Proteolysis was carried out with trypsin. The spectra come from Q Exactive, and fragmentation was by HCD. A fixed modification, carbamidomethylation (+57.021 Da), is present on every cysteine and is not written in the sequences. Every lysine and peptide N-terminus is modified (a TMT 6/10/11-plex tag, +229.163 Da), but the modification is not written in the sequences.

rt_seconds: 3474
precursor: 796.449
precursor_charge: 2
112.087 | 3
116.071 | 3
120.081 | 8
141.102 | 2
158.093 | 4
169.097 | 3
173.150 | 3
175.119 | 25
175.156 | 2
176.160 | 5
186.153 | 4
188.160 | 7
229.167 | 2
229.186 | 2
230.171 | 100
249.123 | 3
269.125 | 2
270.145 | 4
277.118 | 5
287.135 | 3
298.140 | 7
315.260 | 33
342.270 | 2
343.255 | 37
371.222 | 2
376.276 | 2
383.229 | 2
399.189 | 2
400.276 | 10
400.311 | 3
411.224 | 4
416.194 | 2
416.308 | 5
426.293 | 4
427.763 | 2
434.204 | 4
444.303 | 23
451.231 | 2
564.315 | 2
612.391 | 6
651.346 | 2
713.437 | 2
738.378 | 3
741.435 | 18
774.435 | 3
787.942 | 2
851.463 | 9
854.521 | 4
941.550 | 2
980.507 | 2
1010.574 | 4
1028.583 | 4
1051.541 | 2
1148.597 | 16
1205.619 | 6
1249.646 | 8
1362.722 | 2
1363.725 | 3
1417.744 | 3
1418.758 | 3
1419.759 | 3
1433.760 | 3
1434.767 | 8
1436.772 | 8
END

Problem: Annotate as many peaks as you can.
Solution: immonium R-NH3 (112.087) | immonium F (120.081) | int PA-CO (141.102) | y1-NH3 (158.093) | int PA (169.097) | y1 (175.119) | cleaved tag (230.171) | int FE-CO (249.123) | int TPA (270.145) | int FE (277.118) | y2-NH3 (287.135) | int PAE (298.140) | a1 (315.260) | b1 (343.255) | int TPAE (399.189) | int PAEI (411.224) | a2 (416.308) | b2-H2O (426.293) | y3-NH3 (434.204) | b2 (444.303) | y3 (451.231) | y4 (564.315) | b4 (612.391) | y5 (651.346) | a5 (713.437) | y6 (738.378) | b5 (741.435) | precursor-NH3 2+ (787.942) | y7 (851.463) | b6 (854.521) | b7 (941.550) | y8 (980.507) | b8-H2O (1010.574) | b8 (1028.583) | y9 (1051.541) | y10 (1148.597) | y11 (1249.646)

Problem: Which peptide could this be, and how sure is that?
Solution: ITPAEISSLFER - 99%